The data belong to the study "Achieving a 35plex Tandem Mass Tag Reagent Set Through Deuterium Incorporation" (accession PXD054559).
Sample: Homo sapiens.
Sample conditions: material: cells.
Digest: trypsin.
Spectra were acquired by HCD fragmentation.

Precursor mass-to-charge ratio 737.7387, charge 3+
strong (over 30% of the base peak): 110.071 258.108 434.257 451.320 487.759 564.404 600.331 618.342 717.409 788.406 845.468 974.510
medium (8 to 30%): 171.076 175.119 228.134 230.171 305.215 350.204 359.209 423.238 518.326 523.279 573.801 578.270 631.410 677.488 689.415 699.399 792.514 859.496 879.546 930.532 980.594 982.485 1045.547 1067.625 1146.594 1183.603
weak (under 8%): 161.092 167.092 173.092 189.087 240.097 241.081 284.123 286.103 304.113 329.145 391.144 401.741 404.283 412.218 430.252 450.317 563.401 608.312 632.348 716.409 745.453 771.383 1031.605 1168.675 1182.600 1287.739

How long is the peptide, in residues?
The peptide has 20 residues.

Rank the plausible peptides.
[TMTpro]-VNINGGAVSLGHPIGMSGAR, very strong

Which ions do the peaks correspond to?
y1 175.119, y6 578.270, y8 788.406, y10 982.485, y12 1182.600, b1 404.283, b2 518.326, b3 631.410, b4 745.453, b6 859.496, b7 930.532, y8-17 771.383, H immonium 110.071, intact tag 305.215
Likely co-fragmented peptide: [TMTpro]-EPSVQEATSTSDILK[TMTpro] (3+, m/z 738.41): y1 451.320, y2 564.404, b3 618.342, y3 677.488, b4 717.409, y4 792.514, b5 845.468, y5 879.546, b6 974.510, y6 980.594, b7 1045.547, y7 1067.625, b8 1146.594, y8 1168.675